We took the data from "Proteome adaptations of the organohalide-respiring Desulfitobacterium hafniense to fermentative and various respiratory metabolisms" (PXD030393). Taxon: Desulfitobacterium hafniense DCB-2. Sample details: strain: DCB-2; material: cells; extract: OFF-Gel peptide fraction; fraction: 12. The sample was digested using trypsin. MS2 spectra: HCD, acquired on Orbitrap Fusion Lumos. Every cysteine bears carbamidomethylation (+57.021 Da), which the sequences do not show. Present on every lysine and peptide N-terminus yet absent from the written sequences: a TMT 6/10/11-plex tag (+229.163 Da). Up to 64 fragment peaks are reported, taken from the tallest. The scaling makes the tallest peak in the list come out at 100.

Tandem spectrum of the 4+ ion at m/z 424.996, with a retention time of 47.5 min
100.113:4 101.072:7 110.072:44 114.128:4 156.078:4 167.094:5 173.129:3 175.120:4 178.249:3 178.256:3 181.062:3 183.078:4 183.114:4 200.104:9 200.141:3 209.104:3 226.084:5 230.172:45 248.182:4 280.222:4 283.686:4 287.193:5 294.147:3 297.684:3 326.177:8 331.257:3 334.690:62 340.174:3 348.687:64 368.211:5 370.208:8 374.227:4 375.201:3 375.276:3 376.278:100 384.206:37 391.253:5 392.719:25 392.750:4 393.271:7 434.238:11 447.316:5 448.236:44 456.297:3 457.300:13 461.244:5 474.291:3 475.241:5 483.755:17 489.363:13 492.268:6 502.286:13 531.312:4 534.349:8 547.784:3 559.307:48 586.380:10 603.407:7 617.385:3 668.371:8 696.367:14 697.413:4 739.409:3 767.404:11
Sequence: GSQGHAQAQNLK
Match probability: 99%
Runners-up: none
Formula: C66[13C]8H123N21[15N]2O22 | Calculated monoisotopic mass: 1695.9422 Da | Matched intensity: 68% | Cleavages seen: 11 of 11 | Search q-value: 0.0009 | Peptide ends: one end was not made by the enzyme | Order not shown by the fragments: none
Peak assignments:
376.28: y1
489.36: y2
603.41: y3
287.19: b1
374.23: b2
502.29: b3
559.31: b4
696.37: b5
348.69: b5++
767.40: b6
384.21: b6++
448.24: b7++
483.76: b8++
547.78: b9++
586.38: y3-NH3
340.17: b5-NH3++
375.20: b6-H2O++
475.24: b8-NH3++
474.29: a3
531.31: a4
668.37: a5
739.41: a6
200.10: internal-AQ
209.10: internal-HA
101.07: immonium Q
110.07: immonium H
230.17: cleaved tag